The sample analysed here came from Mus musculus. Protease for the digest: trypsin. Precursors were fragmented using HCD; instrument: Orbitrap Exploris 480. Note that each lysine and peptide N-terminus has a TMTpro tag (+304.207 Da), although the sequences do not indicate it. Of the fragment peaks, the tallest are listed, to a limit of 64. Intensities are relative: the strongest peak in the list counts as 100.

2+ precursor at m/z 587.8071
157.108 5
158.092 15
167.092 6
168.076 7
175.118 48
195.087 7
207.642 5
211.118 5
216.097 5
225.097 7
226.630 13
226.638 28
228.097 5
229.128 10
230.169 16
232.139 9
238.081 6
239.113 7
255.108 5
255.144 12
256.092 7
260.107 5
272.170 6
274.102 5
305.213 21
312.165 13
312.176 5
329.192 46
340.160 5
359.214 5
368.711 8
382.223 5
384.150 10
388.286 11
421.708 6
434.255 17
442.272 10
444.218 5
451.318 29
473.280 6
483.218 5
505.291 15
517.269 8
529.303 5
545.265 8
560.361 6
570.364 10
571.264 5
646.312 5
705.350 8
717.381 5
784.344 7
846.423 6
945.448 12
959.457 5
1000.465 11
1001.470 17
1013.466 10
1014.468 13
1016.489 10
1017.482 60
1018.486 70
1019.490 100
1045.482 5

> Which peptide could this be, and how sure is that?
SHTSEGPR
Confidence: firm

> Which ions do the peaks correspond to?
y1+ = 175.118, y3+ = 329.192, cleaved tag = 305.213, y1-NH3+ = 158.092, y3-NH3+ = 312.165, y2-NH3+ = 255.144, y5+ = 545.265, b5+ = 846.423, y2+ = 272.170, y6+ = 646.312, b4+ = 717.381, y1-H2O+ = 157.108, b2+ = 529.303

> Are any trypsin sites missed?
Missed sites: 0.

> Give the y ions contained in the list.
y1, y2, y3, y5 and y6.

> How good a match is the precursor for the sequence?
With a calculated m/z of 587.8104, the error comes to -5.7 ppm.